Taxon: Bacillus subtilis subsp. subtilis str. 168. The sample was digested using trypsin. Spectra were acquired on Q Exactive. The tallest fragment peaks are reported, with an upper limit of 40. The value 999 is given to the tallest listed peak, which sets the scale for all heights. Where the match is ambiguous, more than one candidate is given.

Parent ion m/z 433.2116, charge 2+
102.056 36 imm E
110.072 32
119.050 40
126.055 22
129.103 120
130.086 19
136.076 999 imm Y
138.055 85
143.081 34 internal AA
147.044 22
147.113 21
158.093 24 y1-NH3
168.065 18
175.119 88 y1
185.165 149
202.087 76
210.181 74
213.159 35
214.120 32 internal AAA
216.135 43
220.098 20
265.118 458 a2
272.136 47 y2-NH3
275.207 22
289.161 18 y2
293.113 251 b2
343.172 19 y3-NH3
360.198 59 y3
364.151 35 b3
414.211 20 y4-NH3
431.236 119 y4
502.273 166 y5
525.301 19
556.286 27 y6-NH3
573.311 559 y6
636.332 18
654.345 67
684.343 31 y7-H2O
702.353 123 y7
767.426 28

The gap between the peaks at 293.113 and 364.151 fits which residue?
The spacing comes out at 71.038. That corresponds to alanine (A), residue mass 71.037.

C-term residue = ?
R (arginine).

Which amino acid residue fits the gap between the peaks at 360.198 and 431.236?
Gap 71.038: alanine (A), residue mass 71.037.

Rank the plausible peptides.
YEAAAANR [0.99]

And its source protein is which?
Diaminopimelate decarboxylase (lysA, P23630), residues 338 to 345.

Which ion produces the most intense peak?
The identity of the m/z 136.076 peak is imm Y: the immonium ion of tyrosine.

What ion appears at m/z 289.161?
mz=289.161; ion=y2; description=the last 2 residues (NR), charge 1+